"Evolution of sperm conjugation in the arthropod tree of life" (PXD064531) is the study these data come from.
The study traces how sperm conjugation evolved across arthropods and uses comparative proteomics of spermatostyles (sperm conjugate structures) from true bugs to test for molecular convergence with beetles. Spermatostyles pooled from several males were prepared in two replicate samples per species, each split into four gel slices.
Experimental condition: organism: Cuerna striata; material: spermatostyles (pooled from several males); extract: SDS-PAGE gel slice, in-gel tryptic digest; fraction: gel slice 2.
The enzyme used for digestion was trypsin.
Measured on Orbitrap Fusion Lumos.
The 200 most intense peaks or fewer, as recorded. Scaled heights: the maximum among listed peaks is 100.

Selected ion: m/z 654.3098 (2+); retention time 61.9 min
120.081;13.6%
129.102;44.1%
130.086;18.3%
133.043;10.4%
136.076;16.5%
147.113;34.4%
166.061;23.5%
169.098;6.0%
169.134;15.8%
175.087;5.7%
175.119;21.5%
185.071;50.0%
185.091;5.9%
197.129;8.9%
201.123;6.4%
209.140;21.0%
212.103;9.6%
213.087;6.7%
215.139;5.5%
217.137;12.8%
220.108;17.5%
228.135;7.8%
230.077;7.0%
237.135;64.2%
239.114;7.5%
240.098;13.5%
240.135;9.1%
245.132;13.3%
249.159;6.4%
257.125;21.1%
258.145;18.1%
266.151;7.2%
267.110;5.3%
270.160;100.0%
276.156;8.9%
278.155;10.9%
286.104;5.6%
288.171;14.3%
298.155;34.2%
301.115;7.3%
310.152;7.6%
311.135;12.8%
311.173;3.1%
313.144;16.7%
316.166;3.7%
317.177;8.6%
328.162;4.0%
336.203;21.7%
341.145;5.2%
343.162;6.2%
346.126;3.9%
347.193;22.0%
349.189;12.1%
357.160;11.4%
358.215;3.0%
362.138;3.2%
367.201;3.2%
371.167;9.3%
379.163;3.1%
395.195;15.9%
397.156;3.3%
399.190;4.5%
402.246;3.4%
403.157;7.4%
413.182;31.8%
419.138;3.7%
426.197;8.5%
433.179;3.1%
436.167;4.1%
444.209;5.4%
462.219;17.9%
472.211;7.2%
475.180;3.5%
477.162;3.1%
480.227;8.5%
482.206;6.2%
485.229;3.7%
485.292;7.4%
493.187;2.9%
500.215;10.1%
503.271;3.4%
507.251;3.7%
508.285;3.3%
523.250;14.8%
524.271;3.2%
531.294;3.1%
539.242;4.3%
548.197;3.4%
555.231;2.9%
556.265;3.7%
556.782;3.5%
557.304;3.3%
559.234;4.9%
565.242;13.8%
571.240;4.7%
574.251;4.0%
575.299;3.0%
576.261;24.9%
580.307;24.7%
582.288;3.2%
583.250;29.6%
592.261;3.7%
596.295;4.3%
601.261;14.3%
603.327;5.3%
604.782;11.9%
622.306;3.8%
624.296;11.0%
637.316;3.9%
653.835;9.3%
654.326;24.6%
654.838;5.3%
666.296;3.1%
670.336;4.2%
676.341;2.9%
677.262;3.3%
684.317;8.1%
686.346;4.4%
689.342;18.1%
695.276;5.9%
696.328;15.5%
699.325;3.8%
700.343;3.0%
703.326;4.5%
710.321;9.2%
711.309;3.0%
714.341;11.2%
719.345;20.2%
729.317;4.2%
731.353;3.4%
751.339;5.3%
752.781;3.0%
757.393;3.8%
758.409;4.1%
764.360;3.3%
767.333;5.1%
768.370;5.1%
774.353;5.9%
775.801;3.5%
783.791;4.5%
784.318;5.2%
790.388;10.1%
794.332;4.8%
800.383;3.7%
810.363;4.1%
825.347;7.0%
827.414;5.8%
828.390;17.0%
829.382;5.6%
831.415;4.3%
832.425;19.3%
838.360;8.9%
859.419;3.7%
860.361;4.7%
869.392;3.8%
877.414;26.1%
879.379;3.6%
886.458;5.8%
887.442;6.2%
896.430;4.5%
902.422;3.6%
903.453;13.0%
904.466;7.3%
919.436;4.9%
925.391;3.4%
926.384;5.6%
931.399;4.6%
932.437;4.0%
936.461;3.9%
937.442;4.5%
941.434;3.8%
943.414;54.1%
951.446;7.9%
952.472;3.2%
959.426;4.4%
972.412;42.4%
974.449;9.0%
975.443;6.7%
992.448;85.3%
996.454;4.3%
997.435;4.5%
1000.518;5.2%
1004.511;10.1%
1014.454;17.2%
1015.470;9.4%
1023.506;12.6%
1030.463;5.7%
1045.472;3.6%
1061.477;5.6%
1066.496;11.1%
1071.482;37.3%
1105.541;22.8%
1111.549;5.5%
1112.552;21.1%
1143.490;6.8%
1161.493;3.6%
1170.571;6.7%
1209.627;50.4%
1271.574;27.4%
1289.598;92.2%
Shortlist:
1) VHVFDTEMAMK - near certain, 99%
Formula: C57H90N14O17S2 | Theoretical neutral mass: 1306.6050 Da | Intensity explained: 20% | Protein: Calponin-homology (CH) domain-containing protein (g.31663, A0A1B6FQG1) | Residues: 538-548 | Observed mass: 1306.605 Da
Ion assignments:
  120.081 imm(F)
  129.102 y1-H2O
  130.086 y1-NH3
  147.113 y1
  209.140 a2
  237.135 b2
  278.155 y2
  336.203 b3
  346.126 internal DTE
  349.189 y3
  362.138 internal TEM
  413.182 y7++
  462.219 y4-H2O
  477.162 internal DTEM
  480.227 y4
  604.782 y10++
  710.321 y6
  810.363 b7-H2O
  825.347 y7
  828.390 b7
  941.434 b8-H2O
  959.426 b8
  972.412 y8
  1030.463 b9
  1071.482 y9
  1143.490 b10-H2O
  1161.493 b10